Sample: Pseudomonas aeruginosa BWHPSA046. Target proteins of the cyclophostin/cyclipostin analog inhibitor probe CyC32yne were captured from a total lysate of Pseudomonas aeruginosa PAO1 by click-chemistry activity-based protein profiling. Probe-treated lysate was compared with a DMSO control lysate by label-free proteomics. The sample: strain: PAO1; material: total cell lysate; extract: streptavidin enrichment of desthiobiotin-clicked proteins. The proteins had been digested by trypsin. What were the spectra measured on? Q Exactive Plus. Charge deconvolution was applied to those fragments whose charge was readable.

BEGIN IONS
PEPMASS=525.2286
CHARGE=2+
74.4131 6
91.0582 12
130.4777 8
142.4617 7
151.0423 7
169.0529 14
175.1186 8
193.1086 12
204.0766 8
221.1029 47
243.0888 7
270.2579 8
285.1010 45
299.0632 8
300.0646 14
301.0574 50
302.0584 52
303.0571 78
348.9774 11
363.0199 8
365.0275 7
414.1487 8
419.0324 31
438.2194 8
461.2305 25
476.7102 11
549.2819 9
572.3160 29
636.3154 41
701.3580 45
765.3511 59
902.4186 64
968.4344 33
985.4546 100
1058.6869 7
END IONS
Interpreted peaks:
y1	175.1186
y4	549.2819
y5	636.3154
y6	765.3511
y7	902.4186
b2	285.1010
b3	414.1487
y5-CH4SO	572.3160
y6-CH4SO	701.3580
b2-CH4SO	221.1029
Interpretation: M(+15.99)HESVM(+15.99)QR, very high, 99%
PTMs: oxidation on M1 and oxidation on M6
Formula: C40H68N14O15S2
Theoretical neutral mass: 1048.4430 Da
Precursor mass error: -0.3 ppm
Matched intensity: 40%
Precursor neutral mass: 1048.443 Da